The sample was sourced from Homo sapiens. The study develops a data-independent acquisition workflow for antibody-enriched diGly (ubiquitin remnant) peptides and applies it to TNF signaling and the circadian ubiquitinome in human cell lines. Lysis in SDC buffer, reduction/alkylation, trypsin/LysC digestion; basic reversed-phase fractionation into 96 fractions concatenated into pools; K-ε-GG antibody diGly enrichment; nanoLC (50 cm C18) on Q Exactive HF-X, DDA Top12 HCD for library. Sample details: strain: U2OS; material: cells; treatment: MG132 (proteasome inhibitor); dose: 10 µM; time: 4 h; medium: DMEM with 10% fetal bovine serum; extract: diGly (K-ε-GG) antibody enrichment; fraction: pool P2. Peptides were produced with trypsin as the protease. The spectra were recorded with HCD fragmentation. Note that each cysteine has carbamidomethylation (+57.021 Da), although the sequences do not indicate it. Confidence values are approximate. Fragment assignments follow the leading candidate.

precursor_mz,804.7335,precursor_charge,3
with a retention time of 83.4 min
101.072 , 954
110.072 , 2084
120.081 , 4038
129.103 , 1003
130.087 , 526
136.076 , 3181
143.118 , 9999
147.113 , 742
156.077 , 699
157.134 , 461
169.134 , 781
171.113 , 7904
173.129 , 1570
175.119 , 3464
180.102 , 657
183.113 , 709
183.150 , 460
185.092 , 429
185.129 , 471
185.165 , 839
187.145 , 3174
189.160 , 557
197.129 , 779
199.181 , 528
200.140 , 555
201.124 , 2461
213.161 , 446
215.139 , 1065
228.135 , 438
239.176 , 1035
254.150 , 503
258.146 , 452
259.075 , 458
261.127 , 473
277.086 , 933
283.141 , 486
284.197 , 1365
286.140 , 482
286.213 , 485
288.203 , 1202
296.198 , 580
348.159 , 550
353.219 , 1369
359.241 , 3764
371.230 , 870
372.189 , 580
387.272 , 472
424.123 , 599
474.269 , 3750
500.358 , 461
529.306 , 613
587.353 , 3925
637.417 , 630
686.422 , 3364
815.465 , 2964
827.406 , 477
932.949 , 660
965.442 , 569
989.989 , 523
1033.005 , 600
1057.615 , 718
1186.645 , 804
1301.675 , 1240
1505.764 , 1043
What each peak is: 175.119 [y1 +R] | 288.203 [y2 +L] | 359.241 [y3 +A] | 474.269 [y4 +D] | 587.353 [y5 +I] | 686.422 [y6 +V] | 815.465 [y7 +E] | 529.306 [y8^2 +K(+114.04)] | 1186.645 [y9 +E] | 1301.675 [y10 +D] | 1505.764 [y12 +GF] | 171.113 [b2 +AV] | 284.197 [b3 +I] | 371.230 [b4 +S] | 353.219 [b4-H2O] | 143.118 [a2] | 157.134 [internal AL-CO] | 173.129 [internal IS-CO] | 183.113 [internal IS-H2O] | 185.129 [internal AL] | 185.165 [internal VI-CO] | 201.124 [internal IS] | 213.161 [internal VI] | 259.075 [internal M(+15.99)E-H2O] | 261.127 [internal LM(+15.99)] | 277.086 [internal M(+15.99)E] | 348.159 [internal SLM(+15.99)] | 372.189 [internal EK(+114.04)] | 424.123 [internal M(+15.99)EM(+15.99)] | 120.081 [imm F]
Possible peptides:
#1 AVISLM(+15.99)EM(+15.99)GFDEK(+114.04)EVIDALR (secure, 99%)
Modifications: oxidation on M6, oxidation on M8 and a diglycine remnant of ubiquitin on K13; Elemental formula: C103H170N26O36S2; Monoisotopic mass: 2411.1712 Da; Error: +3.1 ppm; Bond coverage: 14 of 19; Residues the ladder does not order: A1-V2, L5-M8, G9-F10